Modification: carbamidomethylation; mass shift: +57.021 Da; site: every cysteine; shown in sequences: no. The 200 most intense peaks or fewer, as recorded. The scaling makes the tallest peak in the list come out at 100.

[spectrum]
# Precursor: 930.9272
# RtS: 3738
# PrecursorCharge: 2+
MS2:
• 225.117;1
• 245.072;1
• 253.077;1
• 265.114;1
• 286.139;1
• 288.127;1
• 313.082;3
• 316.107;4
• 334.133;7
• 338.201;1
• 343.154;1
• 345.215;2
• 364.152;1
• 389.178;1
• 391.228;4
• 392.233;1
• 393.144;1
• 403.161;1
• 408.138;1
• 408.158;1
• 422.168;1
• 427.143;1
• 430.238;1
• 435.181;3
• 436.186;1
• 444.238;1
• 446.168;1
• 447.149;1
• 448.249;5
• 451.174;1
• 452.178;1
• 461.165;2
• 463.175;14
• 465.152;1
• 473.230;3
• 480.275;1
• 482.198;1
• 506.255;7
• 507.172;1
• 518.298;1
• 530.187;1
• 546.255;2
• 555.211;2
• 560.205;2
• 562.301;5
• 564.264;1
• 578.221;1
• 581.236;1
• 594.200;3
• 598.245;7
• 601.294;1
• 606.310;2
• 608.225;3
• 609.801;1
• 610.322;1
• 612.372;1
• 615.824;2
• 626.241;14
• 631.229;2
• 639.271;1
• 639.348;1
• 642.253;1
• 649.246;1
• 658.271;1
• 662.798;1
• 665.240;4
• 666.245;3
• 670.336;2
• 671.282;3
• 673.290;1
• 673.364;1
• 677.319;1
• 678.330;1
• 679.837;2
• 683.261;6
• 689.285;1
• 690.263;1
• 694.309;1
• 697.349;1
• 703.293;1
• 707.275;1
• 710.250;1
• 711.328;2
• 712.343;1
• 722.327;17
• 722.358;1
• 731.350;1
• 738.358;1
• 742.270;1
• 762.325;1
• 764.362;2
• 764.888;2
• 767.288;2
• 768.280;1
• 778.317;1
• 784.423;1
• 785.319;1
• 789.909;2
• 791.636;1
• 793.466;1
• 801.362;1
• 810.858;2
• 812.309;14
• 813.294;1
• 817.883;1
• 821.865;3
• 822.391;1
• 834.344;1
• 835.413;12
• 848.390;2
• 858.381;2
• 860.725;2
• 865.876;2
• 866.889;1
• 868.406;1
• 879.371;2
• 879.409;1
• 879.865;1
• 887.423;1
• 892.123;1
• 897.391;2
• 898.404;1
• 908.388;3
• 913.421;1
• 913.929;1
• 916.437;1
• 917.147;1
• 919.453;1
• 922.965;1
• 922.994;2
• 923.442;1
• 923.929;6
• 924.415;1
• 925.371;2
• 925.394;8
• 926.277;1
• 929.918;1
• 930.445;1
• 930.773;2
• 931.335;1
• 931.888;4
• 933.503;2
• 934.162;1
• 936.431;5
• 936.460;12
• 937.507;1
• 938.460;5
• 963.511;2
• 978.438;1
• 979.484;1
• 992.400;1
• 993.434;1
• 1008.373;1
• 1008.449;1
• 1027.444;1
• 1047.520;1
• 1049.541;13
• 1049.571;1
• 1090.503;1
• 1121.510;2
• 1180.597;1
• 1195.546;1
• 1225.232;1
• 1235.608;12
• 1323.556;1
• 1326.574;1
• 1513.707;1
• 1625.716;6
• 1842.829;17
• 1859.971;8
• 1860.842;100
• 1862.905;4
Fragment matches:
- 1860.842: parent
- 722.327: y6
- 626.241: b5
- 463.175: b4
- 812.309: b7
- 1049.541: y9
- 936.460: y8
- 1235.608: y11
- 835.413: y7
- 925.394: b8
- 598.245: a5
- 334.133: b3
- 683.261: b6
- 1625.716: y14-NH3
- 562.301: y5
- 448.249: y4
- 665.240: b6-H2O
- 391.228: y3
- 821.865: y14++
- 666.245: b6-H2O 13C
- 435.181: a4
- 608.225: b5-H2O
- 764.362: y13++
- 848.390: y15-H2O++
- 897.391: a8
- 1121.510: b10-H2O
- 609.801: y11-NH3++
- 392.233: y3 13C
- 408.138: int. DEY
- 919.453: y8-NH3
- 436.186: a4 13C
Assignment: FADEYGELTLCNGMIK
Chance of being right: 99%
Other possibilities: -
Molecular formula: C81H125N19O27S2 | Bonds covered: 12 of 15 | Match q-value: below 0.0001 | Measured neutral mass: 1859.840 Da | Residues whose order the peaks leave open: F1-A2, M14-K16

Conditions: Enzyme used for proteolysis: trypsin.